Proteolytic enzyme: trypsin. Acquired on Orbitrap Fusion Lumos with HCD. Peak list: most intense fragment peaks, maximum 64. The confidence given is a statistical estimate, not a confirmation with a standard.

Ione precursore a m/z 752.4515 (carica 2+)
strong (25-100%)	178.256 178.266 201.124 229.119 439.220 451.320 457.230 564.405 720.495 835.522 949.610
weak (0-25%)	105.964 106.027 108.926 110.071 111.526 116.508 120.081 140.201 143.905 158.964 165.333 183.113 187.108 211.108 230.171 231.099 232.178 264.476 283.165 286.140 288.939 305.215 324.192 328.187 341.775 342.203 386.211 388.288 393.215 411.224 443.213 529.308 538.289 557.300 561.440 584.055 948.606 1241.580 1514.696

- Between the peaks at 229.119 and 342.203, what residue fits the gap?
  The spacing comes out at 113.084. That corresponds to leucine or isoleucine (L/I), residue mass 113.084.

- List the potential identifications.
  EVLDVLDGVLK[TMTpro] [firm, 99%]

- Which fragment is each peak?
  201.12: a2+ | 211.11: b2-H2O+ | 229.12: b2+ | 286.14: int. LDG | 305.22: whole tag | 324.19: b3-H2O+ | 328.19: int. VLD | 342.20: b3+ | 439.22: b4-H2O+ | 443.21: int. DVLD | 451.32: y1+ | 457.23: b4+ | 538.29: b5-H2O+ | 564.41: y2+ | 720.50: y4+ | 835.52: y5+ | 948.61: y6+

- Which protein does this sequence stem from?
  Small ribosomal subunit protein mS27 (Mrps27, Q8BK72), residues 278 to 288.

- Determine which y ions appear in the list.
  y1, y2, y4, y5 and y6.